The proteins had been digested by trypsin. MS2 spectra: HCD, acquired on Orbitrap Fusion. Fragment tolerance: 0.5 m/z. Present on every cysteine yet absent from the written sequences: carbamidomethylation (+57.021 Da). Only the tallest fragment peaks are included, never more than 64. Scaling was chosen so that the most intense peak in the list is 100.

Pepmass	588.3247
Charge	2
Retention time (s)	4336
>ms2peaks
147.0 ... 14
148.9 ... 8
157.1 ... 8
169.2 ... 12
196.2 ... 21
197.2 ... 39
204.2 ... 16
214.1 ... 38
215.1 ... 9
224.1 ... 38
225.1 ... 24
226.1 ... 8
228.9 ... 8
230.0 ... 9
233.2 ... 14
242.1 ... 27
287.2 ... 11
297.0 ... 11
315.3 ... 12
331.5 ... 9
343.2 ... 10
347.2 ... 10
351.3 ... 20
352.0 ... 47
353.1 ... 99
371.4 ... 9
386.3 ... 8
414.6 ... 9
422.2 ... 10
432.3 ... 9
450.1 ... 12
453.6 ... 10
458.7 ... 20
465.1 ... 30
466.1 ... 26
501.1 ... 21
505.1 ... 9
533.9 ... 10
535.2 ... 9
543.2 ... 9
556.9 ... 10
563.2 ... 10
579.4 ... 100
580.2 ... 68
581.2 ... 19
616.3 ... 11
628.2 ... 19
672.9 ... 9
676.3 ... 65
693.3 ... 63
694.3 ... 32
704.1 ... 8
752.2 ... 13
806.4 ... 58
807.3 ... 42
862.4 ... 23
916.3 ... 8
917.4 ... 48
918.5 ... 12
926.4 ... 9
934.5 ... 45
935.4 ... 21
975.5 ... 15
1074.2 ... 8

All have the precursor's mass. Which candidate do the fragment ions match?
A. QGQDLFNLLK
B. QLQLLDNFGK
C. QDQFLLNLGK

B, QLQLLDNFGK. Per candidate, the matched b and y ions number 3 for A, 10 for B and 2 for C.

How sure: high, 99%
Peak identities: 579.4 (precursor-H2O^2+), 353.1 (b3-NH3), 580.2 (y5), 676.3 (y6-NH3), 693.3 (y6), 806.4 (y7), 917.4 (y8-NH3), 934.5 (y8), 214.1 (a2), 224.1 (b2-H2O), 694.3 (y6 13C), 465.1 (y4), 242.1 (b2), 935.4 (y8 13C), 351.3 (y3), 581.2 (y5 13C), 204.2 (y2), 147.0 (y1), 918.5 (y8-NH3 13C), 347.2 (y6^2+), 916.3 (y8-H2O)